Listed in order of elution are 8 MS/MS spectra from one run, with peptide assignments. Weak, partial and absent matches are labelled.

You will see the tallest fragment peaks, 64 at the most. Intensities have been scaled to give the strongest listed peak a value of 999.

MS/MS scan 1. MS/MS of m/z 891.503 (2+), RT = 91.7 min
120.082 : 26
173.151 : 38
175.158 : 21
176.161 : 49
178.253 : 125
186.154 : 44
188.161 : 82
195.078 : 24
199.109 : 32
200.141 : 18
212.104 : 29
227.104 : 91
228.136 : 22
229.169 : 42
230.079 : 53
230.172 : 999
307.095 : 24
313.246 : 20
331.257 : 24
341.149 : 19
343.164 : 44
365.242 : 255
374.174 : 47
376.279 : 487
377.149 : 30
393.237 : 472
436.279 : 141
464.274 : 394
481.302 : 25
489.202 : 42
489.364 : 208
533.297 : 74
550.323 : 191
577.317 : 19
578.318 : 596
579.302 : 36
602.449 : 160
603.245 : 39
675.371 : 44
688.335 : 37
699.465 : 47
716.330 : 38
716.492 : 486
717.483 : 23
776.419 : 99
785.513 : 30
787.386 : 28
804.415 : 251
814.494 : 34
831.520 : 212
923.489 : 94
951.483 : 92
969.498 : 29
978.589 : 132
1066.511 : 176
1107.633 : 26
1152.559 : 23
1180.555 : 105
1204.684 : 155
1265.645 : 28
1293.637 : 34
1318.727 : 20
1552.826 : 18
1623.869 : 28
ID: [TMT6plex]-YANPEFN[Deamidated]NLIK[TMT6plex], 99%
PTMs: a TMT 6/10/11-plex tag on the N-terminus, deamidation on N7 and a TMT 6/10/11-plex tag on K11
Share of listed intensity explained: 89%
Species: Desulfitobacterium hafniense
Precursor neutral mass: 1780.991 Da
Residues the ladder does not order: none
Fragment assignments: whole tag = 230.172 | b3 = 578.318 | y1 = 376.279 | y4 = 716.492 | b1 = 393.237 | b2 = 464.274 | a1 = 365.242 | b5 = 804.415 | y5 = 831.520 | y2 = 489.364 | a3 = 550.323 | b7 = 1066.511 | y3 = 602.449 | y8 = 1204.684 | a2 = 436.279 | y6 = 978.589 | b8 = 1180.555 | a5 = 776.419 | a6 = 923.489 | b6 = 951.483 | internal PE = 227.104 | internal N[Deamidated]N = 230.079 | y4-NH3 = 699.465 | internal PEF = 374.174 | internal N[Deamidated]NL = 343.164 | b4 = 675.371 | internal PEFN[Deamidated] = 489.202 | internal PEFN[Deamidated]N = 603.245 | internal PEFN[Deamidated]NL = 716.330 | y5-NH3 = 814.494 | b9 = 1293.637 | internal PE-CO = 199.109 | internal FN[Deamidated]N = 377.149 | internal NP = 212.104 | a9 = 1265.645 | b5-NH3 = 787.386 | y7 = 1107.633 | immonium F = 120.082 | a8 = 1152.559 | internal NL = 228.136 | y9 = 1318.727 | internal NPE = 341.149 | internal NL-CO = 200.141

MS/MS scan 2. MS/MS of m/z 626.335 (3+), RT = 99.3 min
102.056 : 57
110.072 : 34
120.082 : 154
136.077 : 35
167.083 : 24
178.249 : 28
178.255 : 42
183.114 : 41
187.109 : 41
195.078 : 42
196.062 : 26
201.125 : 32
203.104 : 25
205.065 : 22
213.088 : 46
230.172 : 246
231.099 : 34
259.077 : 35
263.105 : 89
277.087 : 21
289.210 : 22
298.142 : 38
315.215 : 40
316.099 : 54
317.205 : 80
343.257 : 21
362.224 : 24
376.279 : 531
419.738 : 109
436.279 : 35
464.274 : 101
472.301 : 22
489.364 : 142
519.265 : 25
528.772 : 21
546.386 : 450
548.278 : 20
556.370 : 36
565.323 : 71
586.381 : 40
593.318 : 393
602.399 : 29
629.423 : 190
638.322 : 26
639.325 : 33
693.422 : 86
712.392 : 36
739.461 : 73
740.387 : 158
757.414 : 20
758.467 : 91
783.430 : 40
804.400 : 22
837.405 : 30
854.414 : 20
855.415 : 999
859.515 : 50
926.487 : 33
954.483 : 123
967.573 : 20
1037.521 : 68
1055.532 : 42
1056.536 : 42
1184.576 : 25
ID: [TMT6plex]-SFEFDVTQ[Deamidated]M[Oxidation]GLK[TMT6plex], 99%
PTMs: a TMT 6/10/11-plex tag on the N-terminus, deamidation on Q8, oxidation on M9 and a TMT 6/10/11-plex tag on K12
Share of listed intensity explained: 81%
Species: Desulfitobacterium hafniense
Precursor neutral mass: 1875.983 Da
Residues the ladder does not order: none
Fragment assignments: b5 = 855.415 | y1 = 376.279 | y3 = 546.386 | b3 = 593.318 | whole tag = 230.172 | y4-CH4SO = 629.423 | b4 = 740.387 | immonium F = 120.082 | y2 = 489.364 | b6 = 954.483 | b2 = 464.274 | y5-CH4SO = 758.467 | internal FD = 263.105 | y4 = 693.422 | b1 = 317.205 | a3 = 565.323 | b7-H2O = 1037.521 | immonium E = 102.056 | y6-CH4SO = 859.515 | internal TQ[Deamidated]-H2O = 213.088 | b7 iso1 = 1056.536 | b7 = 1055.532 | internal VT-H2O = 183.114 | a4 = 712.392 | a2 = 436.279 | internal TQ[Deamidated] = 231.099 | a6 = 926.487 | internal VT = 201.125 | b5-H2O = 837.405 | internal TQ[Deamidated]-CO = 203.104 | b8 = 1184.576 | internal M[Oxidation]G = 205.065 | a1 = 289.210 | internal Q[Deamidated]M[Oxidation] = 277.087

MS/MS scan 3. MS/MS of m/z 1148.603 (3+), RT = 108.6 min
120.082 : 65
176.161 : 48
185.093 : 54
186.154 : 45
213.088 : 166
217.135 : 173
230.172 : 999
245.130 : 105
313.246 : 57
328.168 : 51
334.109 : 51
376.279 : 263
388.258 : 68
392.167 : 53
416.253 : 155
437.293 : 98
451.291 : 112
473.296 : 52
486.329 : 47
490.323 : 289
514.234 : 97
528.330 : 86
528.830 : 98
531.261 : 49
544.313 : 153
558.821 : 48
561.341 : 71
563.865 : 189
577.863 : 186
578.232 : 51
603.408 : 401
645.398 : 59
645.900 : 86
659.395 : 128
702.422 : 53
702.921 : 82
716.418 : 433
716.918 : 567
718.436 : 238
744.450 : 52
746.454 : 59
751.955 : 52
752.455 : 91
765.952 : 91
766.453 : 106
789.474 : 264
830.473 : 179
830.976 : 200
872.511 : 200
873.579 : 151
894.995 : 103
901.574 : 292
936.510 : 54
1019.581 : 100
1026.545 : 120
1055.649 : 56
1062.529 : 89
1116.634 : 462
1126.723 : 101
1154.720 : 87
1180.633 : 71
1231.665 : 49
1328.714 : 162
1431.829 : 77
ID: [TMT6plex]-WQK[TMT6plex]PGVYNVEEFDPDPFM[Oxidation]ADLNK[TMT6plex] with an M+1 precursor, 98%
PTMs: a TMT 6/10/11-plex tag on the N-terminus, a TMT 6/10/11-plex tag on K3, oxidation on M18 and a TMT 6/10/11-plex tag on K23
Share of listed intensity explained: 84%
Species: Desulfitobacterium hafniense
Precursor neutral mass: 3442.787 Da (M+1 peak)
Residues the ladder does not order: P4-G5, F12-D15, P16-F17
Fragment assignments: whole tag = 230.172 | b8^2 iso1 = 716.918 | y8-CH4SO = 1116.634 | b8^2 = 716.418 | y3 = 603.408 | b3 = 901.574 | y2 = 490.323 | y5 = 789.474 | y1 = 376.279 | y4 = 718.436 | y6-CH4SO = 872.511 | b10^2 iso1 = 830.976 | b6^2 = 577.863 | b10^2 = 830.473 | internal PF-CO = 217.135 | internal DP = 213.088 | y10-CH4SO = 1328.714 | b1 = 416.253 | b2 = 544.313 | a3 = 873.579 | b7^2 = 659.395 | b3^2 = 451.291 | b9^2 iso1 = 766.453 | internal PF = 245.130 | b11^2 = 894.995 | a6 = 1126.723 | y7-CH4SO = 1019.581 | b5^2 iso1 = 528.830 | b9^2 = 765.952 | b6 = 1154.720 | b5^2 = 528.330 | b8 = 1431.829 | y8 = 1180.633 | a1 = 388.258 | immonium F = 120.082 | b5 = 1055.649 | y6 = 936.510 | internal DP-CO = 185.093 | internal PFM[Oxidation] = 392.167 | y2-NH3 = 473.296 | internal PFM[Oxidation]AD = 578.232 | internal M[Oxidation]AD = 334.109 | internal PGVYN = 531.261 | y9-CH4SO = 1231.665 | internal QK[TMT6plex] = 486.329

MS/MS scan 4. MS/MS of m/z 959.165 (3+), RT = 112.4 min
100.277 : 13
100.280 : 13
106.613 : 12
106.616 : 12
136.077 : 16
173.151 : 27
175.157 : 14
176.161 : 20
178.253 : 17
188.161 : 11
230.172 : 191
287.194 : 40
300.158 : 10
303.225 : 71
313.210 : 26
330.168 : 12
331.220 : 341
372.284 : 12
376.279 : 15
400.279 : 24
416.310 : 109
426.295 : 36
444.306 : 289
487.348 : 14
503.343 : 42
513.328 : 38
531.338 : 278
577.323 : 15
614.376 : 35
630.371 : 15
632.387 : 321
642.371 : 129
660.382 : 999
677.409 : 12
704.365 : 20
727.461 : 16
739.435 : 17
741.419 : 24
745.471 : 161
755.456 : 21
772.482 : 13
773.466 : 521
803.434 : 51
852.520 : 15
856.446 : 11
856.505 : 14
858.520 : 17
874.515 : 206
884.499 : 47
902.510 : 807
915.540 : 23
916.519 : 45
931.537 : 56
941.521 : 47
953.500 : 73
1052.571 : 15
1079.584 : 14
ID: [TMT6plex]-NVM[Oxidation]GGVLYTEATNEVVPDFW[Dioxidation]K[TMT6plex], 40%
Precursor neutral mass: 2874.473 Da
Fragment assignments: whole tag = 230.172 | y5 = 953.500 | b6 = 803.434 | b7 = 916.519 | y3 = 741.419 | b5 = 704.365 | b6-CH4SO = 739.435 | immonium Y = 136.077 | y6 = 1052.571 | b7-CH4SO = 852.520 | y2-NH3 = 577.323 | y1 = 376.279 | b8 = 1079.584 | y4 = 856.446

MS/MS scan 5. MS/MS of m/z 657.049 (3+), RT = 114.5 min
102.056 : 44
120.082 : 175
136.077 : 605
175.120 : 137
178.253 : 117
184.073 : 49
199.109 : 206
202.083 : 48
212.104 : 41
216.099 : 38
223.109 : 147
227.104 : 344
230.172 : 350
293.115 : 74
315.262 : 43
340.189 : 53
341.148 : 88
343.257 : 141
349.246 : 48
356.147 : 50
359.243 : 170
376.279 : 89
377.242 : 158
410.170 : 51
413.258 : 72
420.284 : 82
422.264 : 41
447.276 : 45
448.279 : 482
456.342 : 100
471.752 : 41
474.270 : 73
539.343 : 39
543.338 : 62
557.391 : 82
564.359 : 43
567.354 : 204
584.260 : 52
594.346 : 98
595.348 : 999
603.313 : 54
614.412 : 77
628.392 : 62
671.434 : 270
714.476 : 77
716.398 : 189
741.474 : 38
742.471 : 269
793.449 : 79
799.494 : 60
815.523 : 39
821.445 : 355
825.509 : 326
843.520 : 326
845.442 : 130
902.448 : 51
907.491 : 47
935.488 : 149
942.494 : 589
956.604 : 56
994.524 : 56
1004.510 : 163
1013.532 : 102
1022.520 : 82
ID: [TMT6plex]-ILTGGATLAPELEDLAR, 99%
PTMs: a TMT 6/10/11-plex tag on the N-terminus
Share of listed intensity explained: 41%
Species: Desulfitobacterium hafniense
Precursor neutral mass: 1968.125 Da
Residues the ladder does not order: L15-A16
Fragment assignments: y8 = 942.494 | whole tag = 230.172 | b7 = 843.520 | b7-H2O = 825.509 | b5 = 671.434 | b6 = 742.471 | y6 = 716.398 | y3 = 359.243 | b1 = 343.257 | y1 = 175.120 | y7 = 845.442 | y9 = 1013.532 | b2 = 456.342 | b3 = 557.391 | b4 = 614.412 | a6 = 714.476 | y4 = 474.270 | b8 = 956.604 | y5 = 603.313 | internal PEL = 340.189 | internal PELED = 584.260 | immonium E = 102.056 | a1 = 315.262 | y8^2 = 471.752 | a7 = 815.523 | internal TGG = 216.099

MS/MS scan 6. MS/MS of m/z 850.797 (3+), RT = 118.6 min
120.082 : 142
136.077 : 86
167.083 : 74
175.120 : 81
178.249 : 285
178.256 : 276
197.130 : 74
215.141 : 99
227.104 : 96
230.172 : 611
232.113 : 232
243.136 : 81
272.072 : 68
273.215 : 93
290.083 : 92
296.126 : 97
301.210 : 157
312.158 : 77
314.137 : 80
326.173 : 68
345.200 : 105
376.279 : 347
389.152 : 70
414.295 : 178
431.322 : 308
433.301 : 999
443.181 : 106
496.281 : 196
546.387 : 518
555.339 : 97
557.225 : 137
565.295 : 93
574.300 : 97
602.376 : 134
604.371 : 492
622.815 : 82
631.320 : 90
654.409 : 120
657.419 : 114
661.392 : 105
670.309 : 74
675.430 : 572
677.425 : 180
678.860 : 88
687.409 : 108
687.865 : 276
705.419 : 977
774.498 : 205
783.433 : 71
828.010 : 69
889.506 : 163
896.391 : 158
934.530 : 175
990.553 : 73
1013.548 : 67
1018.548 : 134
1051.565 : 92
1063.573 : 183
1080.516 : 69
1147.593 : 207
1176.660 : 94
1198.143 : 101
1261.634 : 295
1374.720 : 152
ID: [TMT6plex]-ALW[Trp->Kynurenin]TPSEENLLEC[Carbamidomethyl]VELGK[TMT6plex], 90%
PTMs: a TMT 6/10/11-plex tag on the N-terminus, oxidation to kynurenine on W3, carbamidomethylation on C13 and a TMT 6/10/11-plex tag on K18
Share of listed intensity explained: 67%
Species: Desulfitobacterium hafniense
Precursor neutral mass: 2549.369 Da
Residues the ladder does not order: P5-S6
Fragment assignments: y2 = 433.301 | b4 = 705.419 | whole tag = 230.172 | y4 = 675.430 | y3 = 546.387 | b3 = 604.371 | y1 = 376.279 | b9 = 1261.634 | b8 = 1147.593 | y5 = 774.498 | y7 = 1063.573 | a4 = 677.425 | b2 = 414.295 | y6 = 934.530 | b6 = 889.506 | b1 = 301.210 | b10 = 1374.720 | internal PSEEN = 557.225 | b7 = 1018.548 | y4-H2O = 657.419 | b4-H2O = 687.409 | internal PSEE = 443.181 | internal LE-CO = 215.141 | internal PSE-H2O = 296.126 | y8 = 1176.660 | a1 = 273.215 | internal EC[Carbamidomethyl] = 290.083 | internal LE = 243.136 | internal PSE = 314.137 | internal PSEENL = 670.309 | a7 = 990.553 | internal EC[Carbamidomethyl]V = 389.152 | internal EC[Carbamidomethyl]-H2O = 272.072

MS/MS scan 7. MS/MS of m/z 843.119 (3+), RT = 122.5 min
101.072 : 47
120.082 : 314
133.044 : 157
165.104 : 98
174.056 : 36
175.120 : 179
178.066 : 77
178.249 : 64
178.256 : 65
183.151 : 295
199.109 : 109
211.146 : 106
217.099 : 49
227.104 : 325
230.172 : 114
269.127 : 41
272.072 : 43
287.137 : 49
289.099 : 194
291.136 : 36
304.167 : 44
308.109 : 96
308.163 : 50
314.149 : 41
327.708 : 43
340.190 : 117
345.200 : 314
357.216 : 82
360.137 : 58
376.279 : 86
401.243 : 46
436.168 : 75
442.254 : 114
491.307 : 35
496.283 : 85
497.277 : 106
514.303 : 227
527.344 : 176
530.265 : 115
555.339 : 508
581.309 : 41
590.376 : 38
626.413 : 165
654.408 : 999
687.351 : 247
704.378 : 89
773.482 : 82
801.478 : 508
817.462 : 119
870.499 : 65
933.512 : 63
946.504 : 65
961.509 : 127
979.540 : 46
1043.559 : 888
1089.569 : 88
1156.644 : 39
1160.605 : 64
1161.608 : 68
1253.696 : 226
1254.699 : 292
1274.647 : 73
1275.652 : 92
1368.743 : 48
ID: [TMT6plex]-DPIVFC[Carbamidomethyl]QANPIPEIW[Trp->Kynurenin]PIER, 90%
PTMs: a TMT 6/10/11-plex tag on the N-terminus, carbamidomethylation on C6 and oxidation to kynurenine on W15
Share of listed intensity explained: 87%
Species: Desulfitobacterium hafniense
Precursor neutral mass: 2526.335 Da
Residues the ladder does not order: P16-I17
Fragment assignments: b4 = 654.408 | y8 = 1043.559 | b5 = 801.478 | b3 = 555.339 | internal PE = 227.104 | immonium F = 120.082 | b1 = 345.200 | internal PI-CO = 183.151 | y10 iso1 = 1254.699 | y5-NH3 = 687.351 | y4 = 514.303 | y10 = 1253.696 | internal C[Carbamidomethyl]Q = 289.099 | y1 = 175.120 | a3 = 527.344 | a4 = 626.413 | immonium C(cam) = 133.044 | b6 = 961.509 | y6 = 817.462 | internal IPE = 340.190 | internal PEIW[Trp->Kynurenin] = 530.265 | b2 = 442.254 | whole tag = 230.172 | internal PE-CO = 199.109 | internal PI = 211.146 | y4-NH3 = 497.277 | internal FC[Carbamidomethyl] = 308.109 | b9 iso1 = 1275.652 | y5 = 704.378 | b7 = 1089.569 | a5 = 773.482 | internal FC[Carbamidomethyl]Q = 436.168 | b9 = 1274.647 | b8 iso1 = 1161.608 | y7 = 946.504 | b8 = 1160.605 | a6 = 933.512 | internal C[Carbamidomethyl]QA = 360.137 | y2-NH3 = 287.137 | immonium Q = 101.072 | y2 = 304.167 | internal QAN = 314.149 | y9 = 1156.644

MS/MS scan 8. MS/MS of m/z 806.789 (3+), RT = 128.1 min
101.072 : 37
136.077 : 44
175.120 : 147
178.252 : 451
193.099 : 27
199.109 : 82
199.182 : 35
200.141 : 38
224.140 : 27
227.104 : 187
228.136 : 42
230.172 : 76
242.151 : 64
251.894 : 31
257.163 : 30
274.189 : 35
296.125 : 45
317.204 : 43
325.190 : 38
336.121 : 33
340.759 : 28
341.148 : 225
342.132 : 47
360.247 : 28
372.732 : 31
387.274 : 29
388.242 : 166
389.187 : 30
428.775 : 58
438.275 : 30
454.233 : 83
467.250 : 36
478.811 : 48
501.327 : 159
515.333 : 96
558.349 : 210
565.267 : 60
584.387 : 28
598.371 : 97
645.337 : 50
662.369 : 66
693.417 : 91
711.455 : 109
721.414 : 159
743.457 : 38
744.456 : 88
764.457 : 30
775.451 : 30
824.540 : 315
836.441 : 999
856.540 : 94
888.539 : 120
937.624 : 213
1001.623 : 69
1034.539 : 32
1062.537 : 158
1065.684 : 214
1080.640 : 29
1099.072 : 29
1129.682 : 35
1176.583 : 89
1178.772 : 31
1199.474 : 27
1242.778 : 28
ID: [TMT6plex]-SALGYDPENLQIILM[Oxidation]QLVR, 99%
PTMs: a TMT 6/10/11-plex tag on the N-terminus and oxidation on M15
Share of listed intensity explained: 79%
Species: Desulfitobacterium hafniense
Precursor neutral mass: 2417.345 Da
Residues the ladder does not order: P7-E8
Fragment assignments: b6 = 836.441 | y7-CH4SO = 824.540 | internal PEN = 341.148 | y9-CH4SO = 1065.684 | y8-CH4SO = 937.624 | b4 = 558.349 | internal PE = 227.104 | b2 = 388.242 | b3 = 501.327 | b5 = 721.414 | b8 = 1062.537 | y1 = 175.120 | y7 = 888.539 | y6-CH4SO = 711.455 | y5-CH4SO = 598.371 | y4 = 515.333 | a5 = 693.417 | b9 = 1176.583 | internal PENL = 454.233 | internal PE-CO = 199.109 | whole tag = 230.172 | y8 = 1001.623 | y5 = 662.369 | internal LQ = 242.151 | y5-NH3 = 645.337 | internal DPE = 342.132 | immonium Y = 136.077 | b1 = 317.204 | internal NL = 228.136 | internal NL-CO = 200.141 | immonium Q = 101.072 | y2 = 274.189 | y9 = 1129.682 | internal GYD = 336.121 | a8 = 1034.539 | y10-CH4SO = 1178.772 | internal LM[Oxidation]Q = 389.187 | y6 = 775.451 | y2-NH3 = 257.163 | y3 = 387.274 | y10 = 1242.778 | a2 = 360.247

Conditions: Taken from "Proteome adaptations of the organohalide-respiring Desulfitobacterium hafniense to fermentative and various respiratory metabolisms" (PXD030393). Source organism: Desulfitobacterium hafniense DCB-2. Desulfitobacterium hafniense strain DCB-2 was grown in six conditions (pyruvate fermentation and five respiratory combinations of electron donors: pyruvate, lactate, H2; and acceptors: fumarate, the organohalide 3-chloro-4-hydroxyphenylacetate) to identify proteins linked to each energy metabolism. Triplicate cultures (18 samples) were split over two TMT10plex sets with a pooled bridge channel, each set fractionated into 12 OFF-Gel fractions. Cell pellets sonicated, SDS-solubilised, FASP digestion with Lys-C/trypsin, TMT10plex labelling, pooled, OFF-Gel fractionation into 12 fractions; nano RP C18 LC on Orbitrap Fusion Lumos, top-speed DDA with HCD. The sample: strain: DCB-2; material: cells; extract: OFF-Gel peptide fraction; fraction: 01. The digesting enzyme was trypsin. The mass spectrometer used was Orbitrap Fusion Lumos, with HCD as the fragmentation method.